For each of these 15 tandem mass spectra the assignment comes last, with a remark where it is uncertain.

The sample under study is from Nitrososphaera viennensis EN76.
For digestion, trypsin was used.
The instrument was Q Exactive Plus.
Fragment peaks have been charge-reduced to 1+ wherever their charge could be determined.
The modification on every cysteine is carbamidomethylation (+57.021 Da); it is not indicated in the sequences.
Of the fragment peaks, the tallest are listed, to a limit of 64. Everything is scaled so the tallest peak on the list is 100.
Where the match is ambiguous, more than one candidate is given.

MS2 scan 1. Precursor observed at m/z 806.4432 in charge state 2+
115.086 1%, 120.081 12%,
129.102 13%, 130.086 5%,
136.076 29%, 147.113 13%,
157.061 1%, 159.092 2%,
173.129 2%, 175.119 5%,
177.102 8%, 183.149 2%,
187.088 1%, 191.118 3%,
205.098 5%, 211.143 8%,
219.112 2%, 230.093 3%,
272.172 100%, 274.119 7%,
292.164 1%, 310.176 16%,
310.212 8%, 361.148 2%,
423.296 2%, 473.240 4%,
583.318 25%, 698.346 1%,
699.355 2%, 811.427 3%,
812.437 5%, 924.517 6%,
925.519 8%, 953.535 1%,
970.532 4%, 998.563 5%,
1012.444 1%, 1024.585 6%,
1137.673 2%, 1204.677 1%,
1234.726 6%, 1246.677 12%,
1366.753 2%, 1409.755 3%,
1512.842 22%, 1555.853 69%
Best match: GFSSPLVIIDPVDPR (99%)
Calculated mass: 1610.8668 Da | Backbone bonds with an ion: 7 of 14 | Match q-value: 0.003 | Source protein: CCA-adding enzyme (cca, A0A060HNR9) | Organism: Nitrososphaera viennensis | Measured neutral mass: 1610.872 Da
Matched peaks: 120.081 -> Imm-F; 175.119 -> y1; 177.102 -> a2; 187.088 -> b2-H2O; 205.098 -> b2; 272.172 -> y2; 274.119 -> b3-H2O; 310.212 -> PLV internal; 361.148 -> b4-H2O; 423.296 -> PLVI internal; 583.318 -> y5; 698.346 -> y6; 811.427 -> y7; 924.517 -> y8

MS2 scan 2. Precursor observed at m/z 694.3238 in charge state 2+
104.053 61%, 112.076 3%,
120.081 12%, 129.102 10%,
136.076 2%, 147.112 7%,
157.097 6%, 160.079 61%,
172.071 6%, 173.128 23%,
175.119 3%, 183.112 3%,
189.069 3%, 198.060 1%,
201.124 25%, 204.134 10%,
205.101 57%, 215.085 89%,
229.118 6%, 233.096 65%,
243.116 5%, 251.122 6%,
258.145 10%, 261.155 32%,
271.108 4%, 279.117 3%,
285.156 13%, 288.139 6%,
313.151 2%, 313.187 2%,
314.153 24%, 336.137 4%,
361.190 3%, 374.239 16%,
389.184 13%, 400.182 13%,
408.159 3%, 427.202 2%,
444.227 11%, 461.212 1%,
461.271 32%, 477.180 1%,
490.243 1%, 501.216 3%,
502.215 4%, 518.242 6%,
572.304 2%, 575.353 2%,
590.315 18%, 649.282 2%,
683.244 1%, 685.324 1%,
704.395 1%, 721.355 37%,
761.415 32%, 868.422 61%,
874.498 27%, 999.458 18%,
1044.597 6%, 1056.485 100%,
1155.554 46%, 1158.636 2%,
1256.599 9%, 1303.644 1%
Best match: MTVGMFMESLGGK (99%)
Calculated mass: 1386.6346 Da | Backbone bonds with an ion: 12 of 12 | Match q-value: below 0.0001 | Source protein: DNA-directed RNA polymerase subunit beta (rpoB, A0A060HG39) | Organism: Nitrososphaera viennensis | Measured neutral mass: 1386.633 Da
Matched peaks: 104.053 -> Imm-M; 120.081 -> Imm-F; 129.102 -> y1-H2O; 147.112 -> y1; 157.097 -> VG internal; 173.128 -> TV-CO internal; 183.112 -> TV-H2O internal; 189.069 -> GM internal; 201.124 -> TV internal; 204.134 -> y2; 205.101 -> a2; 215.085 -> b2-H2O; 233.096 -> b2; 251.122 -> MF-CO internal; 258.145 -> TVG internal; 261.155 -> y3; 279.117 -> MF internal; 288.139 -> VGM internal; 314.153 -> b3-H2O; 336.137 -> GMF internal; 361.190 -> a4; 374.239 -> y4; 389.184 -> b4; 408.159 -> FME internal; 461.271 -> y5; 502.215 -> b5-H2O; 572.304 -> y6-H2O; 590.315 -> y6; 649.282 -> b6-H2O; 685.324 -> prec-H2O^2; 721.355 -> y7; 868.422 -> y8; 999.458 -> y9; 1056.485 -> y10; 1155.554 -> y11; 1256.599 -> y12

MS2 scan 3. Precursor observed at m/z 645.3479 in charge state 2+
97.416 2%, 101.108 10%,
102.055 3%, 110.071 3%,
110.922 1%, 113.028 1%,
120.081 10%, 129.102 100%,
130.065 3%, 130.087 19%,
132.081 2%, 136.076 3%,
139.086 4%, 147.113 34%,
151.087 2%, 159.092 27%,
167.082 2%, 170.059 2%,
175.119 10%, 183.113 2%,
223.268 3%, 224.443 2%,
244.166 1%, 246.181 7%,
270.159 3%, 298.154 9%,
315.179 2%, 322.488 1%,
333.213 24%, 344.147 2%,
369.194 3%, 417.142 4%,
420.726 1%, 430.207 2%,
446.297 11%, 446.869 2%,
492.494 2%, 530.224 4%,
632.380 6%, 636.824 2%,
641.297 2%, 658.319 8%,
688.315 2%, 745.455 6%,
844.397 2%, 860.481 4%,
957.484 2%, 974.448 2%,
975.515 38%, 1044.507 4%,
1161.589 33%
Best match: KWDDIWLSVK (99%)
Calculated mass: 1288.6816 Da | Backbone bonds with an ion: 9 of 9 | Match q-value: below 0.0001 | Source protein: Uncharacterized protein (NVIE_028990, A0A060HPW6) | Organism: Nitrososphaera viennensis | Measured neutral mass: 1288.681 Da
Matched peaks: 101.108 -> a1; 129.102 -> y1-H2O; 130.087 -> y1-NH3; 147.113 -> y1; 159.092 -> Imm-W; 246.181 -> y2; 298.154 -> b2-NH3; 315.179 -> b2; 333.213 -> y3; 344.147 -> DDI internal; 417.142 -> WDD internal; 430.207 -> b3; 446.297 -> y4; 530.224 -> WDDI internal; 632.380 -> y5; 636.824 -> prec-NH3^2; 641.297 -> b5-NH3; 658.319 -> b5; 745.455 -> y6; 844.397 -> b6; 860.481 -> y7; 957.484 -> b7; 975.515 -> y8; 1044.507 -> b8; 1161.589 -> y9

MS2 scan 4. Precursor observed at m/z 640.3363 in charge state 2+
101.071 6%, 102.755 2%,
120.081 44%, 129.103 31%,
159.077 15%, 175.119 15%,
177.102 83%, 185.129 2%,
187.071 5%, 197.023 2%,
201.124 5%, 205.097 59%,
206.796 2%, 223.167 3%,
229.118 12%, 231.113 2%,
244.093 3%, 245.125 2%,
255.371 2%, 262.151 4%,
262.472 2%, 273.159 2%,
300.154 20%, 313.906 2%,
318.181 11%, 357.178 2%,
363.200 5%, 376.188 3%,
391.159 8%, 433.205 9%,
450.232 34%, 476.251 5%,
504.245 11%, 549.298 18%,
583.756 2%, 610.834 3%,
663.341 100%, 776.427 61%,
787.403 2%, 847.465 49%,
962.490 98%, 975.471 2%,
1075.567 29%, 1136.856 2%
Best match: GFLDAINVSTSR (99%)
Calculated mass: 1278.6568 Da | Backbone bonds with an ion: 10 of 11 | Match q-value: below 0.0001 | Source protein: Rad50/SbcC-type AAA domain-containing protein (NVIE_009080, A0A060HHU9) | Organism: Nitrososphaera viennensis | Measured neutral mass: 1278.658 Da
Matched peaks: 120.081 -> Imm-F; 159.077 -> DA-CO internal; 175.119 -> y1; 177.102 -> a2; 185.129 -> AI internal; 187.071 -> DA internal; 201.124 -> LD-CO internal; 205.097 -> b2; 229.118 -> LD internal; 245.125 -> y2-NH3; 262.151 -> y2; 300.154 -> LDA internal; 318.181 -> b3; 363.200 -> y3; 376.188 -> FLD internal; 433.205 -> b4; 450.232 -> y4; 476.251 -> a5; 504.245 -> b5; 549.298 -> y5; 663.341 -> y6; 776.427 -> y7; 847.465 -> y8; 962.490 -> y9; 1075.567 -> y10

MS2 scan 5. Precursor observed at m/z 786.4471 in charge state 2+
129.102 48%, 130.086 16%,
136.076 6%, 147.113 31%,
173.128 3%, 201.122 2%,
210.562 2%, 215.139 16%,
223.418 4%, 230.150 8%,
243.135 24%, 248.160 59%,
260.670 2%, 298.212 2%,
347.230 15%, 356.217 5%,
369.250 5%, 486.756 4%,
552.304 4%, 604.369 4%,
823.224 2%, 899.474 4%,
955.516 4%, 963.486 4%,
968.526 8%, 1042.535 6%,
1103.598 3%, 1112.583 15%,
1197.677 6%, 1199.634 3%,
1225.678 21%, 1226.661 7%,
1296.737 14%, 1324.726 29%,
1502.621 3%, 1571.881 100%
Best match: LELIMRPDGSIVTK (99%)
Calculated mass: 1570.8753 Da | Backbone bonds with an ion: 8 of 13 | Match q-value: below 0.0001 | Source protein: DNA-directed RNA polymerase subunit beta (rpoB, A0A060HG39) | Organism: Nitrososphaera viennensis | Measured neutral mass: 1570.880 Da
Matched peaks: 129.102 -> y1-H2O; 130.086 -> y1-NH3; 147.113 -> y1; 173.128 -> SI-CO internal; 201.122 -> SI internal; 215.139 -> a2; 230.150 -> y2-H2O; 243.135 -> b2; 248.160 -> y2; 347.230 -> y3; 356.217 -> b3; 552.304 -> y10^2; 604.369 -> y6; 955.516 -> y9-NH3; 968.526 -> b8; 1103.598 -> y10; 1112.583 -> b10; 1197.677 -> a11; 1199.634 -> y11-NH3; 1225.678 -> b11; 1296.737 -> a12; 1324.726 -> b12; 1571.881 -> prec

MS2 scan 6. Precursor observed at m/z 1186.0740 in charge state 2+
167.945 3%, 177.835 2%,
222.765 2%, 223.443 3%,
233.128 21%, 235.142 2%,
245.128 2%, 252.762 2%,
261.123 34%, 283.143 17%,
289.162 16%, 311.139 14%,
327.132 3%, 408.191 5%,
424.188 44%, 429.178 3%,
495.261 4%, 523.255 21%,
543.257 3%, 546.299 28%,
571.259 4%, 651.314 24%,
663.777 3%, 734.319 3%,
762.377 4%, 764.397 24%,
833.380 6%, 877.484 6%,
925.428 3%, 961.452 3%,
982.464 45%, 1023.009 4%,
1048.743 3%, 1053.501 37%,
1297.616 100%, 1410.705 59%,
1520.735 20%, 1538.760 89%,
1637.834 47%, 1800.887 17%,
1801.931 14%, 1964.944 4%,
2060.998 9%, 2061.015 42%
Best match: YFPYYVQIIMAGYTDKEGGR (99%)
Calculated mass: 2370.1355 Da | Backbone bonds with an ion: 13 of 19 | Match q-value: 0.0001 | Source protein: Proteasome subunit beta (psmB2, A0A060HI51) | Organism: Nitrososphaera viennensis | Measured neutral mass: 2370.133 Da
Matched peaks: 233.128 -> PY-CO internal; 245.128 -> FP internal; 261.123 -> PY internal; 283.143 -> a2; 289.162 -> y3; 311.139 -> b2; 327.132 -> YY internal; 408.191 -> b3; 424.188 -> PYY internal; 523.255 -> PYYV internal; 543.257 -> a4; 546.299 -> y5; 571.259 -> b4; 651.314 -> PYYVQ internal; 734.319 -> b5; 762.377 -> y7; 764.397 -> PYYVQI internal; 833.380 -> b6; 925.428 -> y8; 961.452 -> b7; 982.464 -> y9; 1053.501 -> y10; 1297.616 -> y12; 1410.705 -> y13; 1520.735 -> y14-H2O; 1538.760 -> y14; 1637.834 -> y15; 1800.887 -> y16; 2061.015 -> y18

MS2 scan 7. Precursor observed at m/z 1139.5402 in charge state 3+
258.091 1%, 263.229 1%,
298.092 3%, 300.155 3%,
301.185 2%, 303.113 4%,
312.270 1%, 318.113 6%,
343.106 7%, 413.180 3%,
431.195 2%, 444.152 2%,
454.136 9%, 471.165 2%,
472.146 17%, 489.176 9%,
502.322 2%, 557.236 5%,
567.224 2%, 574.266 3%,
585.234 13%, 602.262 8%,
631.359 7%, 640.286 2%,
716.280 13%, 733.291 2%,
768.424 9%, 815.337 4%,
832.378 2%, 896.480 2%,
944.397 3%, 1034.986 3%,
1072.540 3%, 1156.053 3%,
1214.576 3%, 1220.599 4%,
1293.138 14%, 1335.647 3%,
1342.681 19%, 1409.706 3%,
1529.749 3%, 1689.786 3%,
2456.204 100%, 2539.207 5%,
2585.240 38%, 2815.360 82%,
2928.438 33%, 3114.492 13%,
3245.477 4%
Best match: GNMGEIMVEPSQGPYRAESMIGWQHELIEK (90%)
Calculated mass: 3415.5999 Da | Backbone bonds with an ion: 11 of 29 | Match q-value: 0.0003 | Source protein: Copper-containing nitrite reductase (aniA, A0A060HSA2) | Organism: Nitrososphaera viennensis | Measured neutral mass: 3415.599 Da
Matched peaks: 300.155 -> GEI internal; 303.113 -> b3; 318.113 -> MGE internal; 343.106 -> b4-NH3; 431.195 -> MGEI internal; 471.165 -> b5-H2O; 472.146 -> b5-NH3; 489.176 -> b5; 502.322 -> y4; 574.266 -> a6; 585.234 -> b6-NH3; 602.262 -> b6; 631.359 -> y5; 716.280 -> b7-NH3; 733.291 -> b7; 768.424 -> y6; 815.337 -> b8-NH3; 832.378 -> b8; 896.480 -> y7; 944.397 -> b9-NH3; 1072.540 -> y18^2; 1293.138 -> y22^2; 1342.681 -> y23^2; 2456.204 -> y21; 2585.240 -> y22; 2815.360 -> y24; 2928.438 -> y25; 3114.492 -> y27

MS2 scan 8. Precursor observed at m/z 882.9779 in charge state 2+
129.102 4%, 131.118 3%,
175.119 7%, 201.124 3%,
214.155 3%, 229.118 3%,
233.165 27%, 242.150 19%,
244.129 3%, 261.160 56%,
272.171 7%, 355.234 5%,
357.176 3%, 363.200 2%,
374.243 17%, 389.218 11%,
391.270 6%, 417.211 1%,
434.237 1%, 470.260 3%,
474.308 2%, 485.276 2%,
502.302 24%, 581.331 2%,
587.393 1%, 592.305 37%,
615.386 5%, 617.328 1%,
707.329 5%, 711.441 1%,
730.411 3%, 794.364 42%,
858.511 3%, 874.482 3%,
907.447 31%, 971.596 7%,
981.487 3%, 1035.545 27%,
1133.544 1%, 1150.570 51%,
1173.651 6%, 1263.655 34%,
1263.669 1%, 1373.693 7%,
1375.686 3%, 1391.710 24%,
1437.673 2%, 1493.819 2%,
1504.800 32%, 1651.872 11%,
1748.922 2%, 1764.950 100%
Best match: IFLQIDKISDGTASTR (99%)
Calculated mass: 1763.9418 Da | Backbone bonds with an ion: 13 of 15 | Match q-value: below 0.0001 | Source protein: 30S ribosomal protein S3ae (rps3ae, A0A060HH27) | Organism: Nitrososphaera viennensis | Measured neutral mass: 1763.941 Da
Matched peaks: 175.119 -> y1; 201.124 -> IS internal; 214.155 -> LQ-CO internal; 229.118 -> ID internal; 233.165 -> a2; 242.150 -> LQ internal; 244.129 -> DK internal; 261.160 -> b2; 355.234 -> LQI internal; 357.176 -> QID internal; 363.200 -> y3; 374.243 -> b3; 389.218 -> FLQ internal; 417.211 -> y4-NH3; 434.237 -> y4; 470.260 -> LQID internal; 474.308 -> a4; 485.276 -> b4-NH3; 502.302 -> b4; 587.393 -> a5; 592.305 -> y6; 615.386 -> b5; 707.329 -> y7; 730.411 -> b6; 794.364 -> y8; 858.511 -> b7; 907.447 -> y9; 971.596 -> b8; 1035.545 -> y10; 1133.544 -> y11-NH3; 1150.570 -> y11; 1173.651 -> b10; 1263.655 -> y12; 1373.693 -> y13-H2O; 1391.710 -> y13; 1504.800 -> y14; 1651.872 -> y15; 1764.950 -> prec

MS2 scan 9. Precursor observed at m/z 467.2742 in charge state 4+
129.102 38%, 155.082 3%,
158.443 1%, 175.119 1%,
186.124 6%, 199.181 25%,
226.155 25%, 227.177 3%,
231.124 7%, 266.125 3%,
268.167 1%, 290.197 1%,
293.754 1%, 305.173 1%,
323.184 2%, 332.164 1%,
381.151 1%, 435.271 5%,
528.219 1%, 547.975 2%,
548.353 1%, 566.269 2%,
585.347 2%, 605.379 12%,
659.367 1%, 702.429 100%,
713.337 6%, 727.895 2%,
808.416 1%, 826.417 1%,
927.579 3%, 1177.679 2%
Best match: IIGKHQDFPKPGILFR (99%)
Calculated mass: 1865.0676 Da | Backbone bonds with an ion: 9 of 15 | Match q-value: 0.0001 | Source protein: Adenine phosphoribosyltransferase (apt, A0A060HL96) | Organism: Nitrososphaera viennensis | Measured neutral mass: 1865.068 Da
Matched peaks: 155.082 -> PG internal; 175.119 -> y1; 186.124 -> GK internal; 199.181 -> a2; 226.155 -> PK internal; 227.177 -> b2; 266.125 -> HQ internal; 268.167 -> PGI internal; 323.184 -> GKH internal; 381.151 -> HQD internal; 435.271 -> y3; 528.219 -> HQDF internal; 548.353 -> y4; 605.379 -> y5; 659.367 -> y11^2; 702.429 -> y6; 727.895 -> y12^2; 927.579 -> y8

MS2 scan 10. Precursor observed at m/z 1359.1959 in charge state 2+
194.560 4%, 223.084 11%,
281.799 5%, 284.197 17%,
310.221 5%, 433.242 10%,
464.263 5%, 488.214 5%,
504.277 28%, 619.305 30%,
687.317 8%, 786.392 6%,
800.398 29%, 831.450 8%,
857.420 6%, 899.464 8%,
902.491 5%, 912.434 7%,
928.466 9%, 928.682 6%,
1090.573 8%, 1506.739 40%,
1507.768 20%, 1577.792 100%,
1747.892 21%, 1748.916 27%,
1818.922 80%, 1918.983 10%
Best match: LAVIDCQVAGIAGDMLTSALVDAGASAK (90%)
Calculated mass: 2716.3776 Da | Backbone bonds with an ion: 12 of 27 | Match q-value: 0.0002 | Source protein: Nickel pincer cofactor biosynthesis protein LarC (NVIE_013770, A0A060HR12) | Organism: Nitrososphaera viennensis | Measured neutral mass: 2716.377 Da
Matched peaks: 284.197 -> b3; 433.242 -> y5; 488.214 -> VIDC internal; 504.277 -> y6; 619.305 -> y7; 800.398 -> b7; 831.450 -> y9; 899.464 -> b8; 902.491 -> y10; 1090.573 -> y12; 1506.739 -> y16; 1577.792 -> y17; 1747.892 -> y19; 1818.922 -> y20

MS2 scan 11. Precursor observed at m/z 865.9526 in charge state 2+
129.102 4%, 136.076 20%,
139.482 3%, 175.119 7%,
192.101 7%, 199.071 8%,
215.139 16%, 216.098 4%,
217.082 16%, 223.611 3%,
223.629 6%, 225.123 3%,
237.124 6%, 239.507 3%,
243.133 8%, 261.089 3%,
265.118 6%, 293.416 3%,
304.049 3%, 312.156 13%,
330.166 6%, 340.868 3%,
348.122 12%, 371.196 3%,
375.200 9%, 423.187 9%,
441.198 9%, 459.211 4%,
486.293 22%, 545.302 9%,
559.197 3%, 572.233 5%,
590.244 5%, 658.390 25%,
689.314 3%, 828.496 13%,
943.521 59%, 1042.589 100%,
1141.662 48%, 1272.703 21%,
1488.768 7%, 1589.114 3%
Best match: ELSEMVVDAVLAVAER (99%)
Calculated mass: 1729.8920 Da | Backbone bonds with an ion: 11 of 15 | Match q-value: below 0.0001 | Source protein: Archaeal thermosome (ths4, A0A060HLU1) | Organism: Nitrososphaera viennensis | Measured neutral mass: 1729.891 Da
Matched peaks: 175.119 -> y1; 199.071 -> SE-H2O internal; 215.139 -> a2; 217.082 -> SE internal; 225.123 -> b2-H2O; 243.133 -> b2; 261.089 -> EM internal; 312.156 -> b3-H2O; 330.166 -> b3; 348.122 -> SEM internal; 371.196 -> AVAE internal; 375.200 -> y3; 441.198 -> b4-H2O; 459.211 -> b4; 545.302 -> y5; 572.233 -> b5-H2O; 590.244 -> b5; 658.390 -> y6; 689.314 -> b6; 828.496 -> y8; 943.521 -> y9; 1042.589 -> y10; 1141.662 -> y11; 1272.703 -> y12; 1488.768 -> y14

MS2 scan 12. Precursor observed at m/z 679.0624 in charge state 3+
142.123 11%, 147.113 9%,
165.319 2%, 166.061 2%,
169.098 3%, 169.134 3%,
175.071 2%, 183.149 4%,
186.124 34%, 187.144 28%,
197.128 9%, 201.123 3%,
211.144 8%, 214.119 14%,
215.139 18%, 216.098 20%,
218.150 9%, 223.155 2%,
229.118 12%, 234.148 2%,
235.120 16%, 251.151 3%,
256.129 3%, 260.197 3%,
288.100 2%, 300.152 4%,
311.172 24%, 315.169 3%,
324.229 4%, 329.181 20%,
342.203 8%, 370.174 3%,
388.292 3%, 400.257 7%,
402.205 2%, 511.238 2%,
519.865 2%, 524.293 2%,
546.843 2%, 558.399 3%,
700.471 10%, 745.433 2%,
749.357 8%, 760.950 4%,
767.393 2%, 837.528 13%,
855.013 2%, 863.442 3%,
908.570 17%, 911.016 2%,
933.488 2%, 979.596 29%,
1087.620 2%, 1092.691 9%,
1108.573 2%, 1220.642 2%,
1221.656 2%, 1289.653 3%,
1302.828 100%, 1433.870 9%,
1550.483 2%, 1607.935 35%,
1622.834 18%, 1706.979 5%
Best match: ITNVSSMPLLAAHAAGLKLK (99%)
Calculated mass: 2034.1660 Da | Backbone bonds with an ion: 15 of 19 | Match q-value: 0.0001 | Source protein: ribose-phosphate diphosphokinase (prs, A0A060HKY2) | Organism: Nitrososphaera viennensis | Measured neutral mass: 2034.165 Da
Matched peaks: 147.113 -> y1; 175.071 -> SS internal; 183.149 -> PL-CO internal; 186.124 -> NV-CO internal; 187.144 -> a2; 197.128 -> b2-H2O; 211.144 -> PL internal; 214.119 -> NV internal; 215.139 -> b2; 216.098 -> TN internal; 260.197 -> y2; 311.172 -> b3-H2O; 315.169 -> TNV internal; 324.229 -> PLL internal; 329.181 -> b3; 388.292 -> y3; 546.843 -> y11^2; 558.399 -> y5; 700.471 -> y7; 760.950 -> y15^2; 837.528 -> y8; 908.570 -> y9; 911.016 -> y18^2; 979.596 -> y10; 1092.691 -> y11; 1302.828 -> y13; 1433.870 -> y14; 1607.935 -> y16; 1706.979 -> y17

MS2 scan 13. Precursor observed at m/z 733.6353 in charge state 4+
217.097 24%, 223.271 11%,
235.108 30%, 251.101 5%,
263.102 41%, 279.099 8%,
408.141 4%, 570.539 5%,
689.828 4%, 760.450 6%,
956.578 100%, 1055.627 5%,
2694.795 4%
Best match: FDYDEISNILHDMAIVVPVKDEKLK (60%) / other (40%)
Measured neutral mass: 2930.512 Da
Matched peaks: 235.108 -> a2; 251.101 -> DY-CO internal; 263.102 -> b2; 279.099 -> DY internal; 408.141 -> YDE internal; 760.450 -> y6; 956.578 -> y8; 1055.627 -> y9

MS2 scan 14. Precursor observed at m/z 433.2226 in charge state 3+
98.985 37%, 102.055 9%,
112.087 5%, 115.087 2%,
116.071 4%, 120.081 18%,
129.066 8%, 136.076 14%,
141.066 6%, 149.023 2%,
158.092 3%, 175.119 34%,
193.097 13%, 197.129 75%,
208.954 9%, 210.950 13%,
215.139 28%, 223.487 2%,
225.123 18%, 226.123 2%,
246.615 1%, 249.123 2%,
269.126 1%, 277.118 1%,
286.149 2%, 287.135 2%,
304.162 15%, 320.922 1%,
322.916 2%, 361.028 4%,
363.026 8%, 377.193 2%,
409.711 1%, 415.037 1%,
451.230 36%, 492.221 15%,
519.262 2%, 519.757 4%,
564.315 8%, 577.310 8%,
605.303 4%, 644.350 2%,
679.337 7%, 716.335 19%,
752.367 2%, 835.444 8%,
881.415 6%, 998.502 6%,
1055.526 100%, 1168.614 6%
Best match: ELGYRDLFER (99%)
Calculated mass: 1296.6463 Da | Backbone bonds with an ion: 9 of 9 | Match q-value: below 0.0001 | Source protein: ferredoxin--NADP(+) reductase (NVIE_017400, A0A060HS70) | Organism: Nitrososphaera viennensis | Measured neutral mass: 1296.646 Da
Matched peaks: 102.055 -> a1; 112.087 -> Imm-R-NH3; 120.081 -> Imm-F; 136.076 -> Imm-Y; 158.092 -> y1-NH3; 175.119 -> y1; 215.139 -> a2; 225.123 -> b2-H2O; 249.123 -> FE-CO internal; 277.118 -> FE internal; 286.149 -> y2-H2O; 287.135 -> y2-NH3; 304.162 -> y2; 377.193 -> GYR internal; 409.711 -> y6-NH3^2; 451.230 -> y3; 492.221 -> GYRD internal; 519.262 -> y8-H2O^2; 519.757 -> y8-NH3^2; 564.315 -> y4; 679.337 -> y5; 716.335 -> b6-H2O; 835.444 -> y6; 998.502 -> y7; 1055.526 -> y8; 1168.614 -> y9

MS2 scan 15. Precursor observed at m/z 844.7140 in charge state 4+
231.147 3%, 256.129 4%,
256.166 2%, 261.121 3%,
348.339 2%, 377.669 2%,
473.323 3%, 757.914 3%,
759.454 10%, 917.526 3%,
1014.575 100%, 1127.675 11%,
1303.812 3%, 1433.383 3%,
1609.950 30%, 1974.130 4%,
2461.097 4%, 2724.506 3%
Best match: KKLLQDEAFLADAAIVDPYFLPGTPFNILR (60%) / other (40%)
Measured neutral mass: 3374.827 Da
Matched peaks: 256.129 -> PGT internal; 256.166 -> AAI internal; 757.914 -> b14^2; 759.454 -> y6; 917.526 -> y8; 1014.575 -> y9; 1127.675 -> y10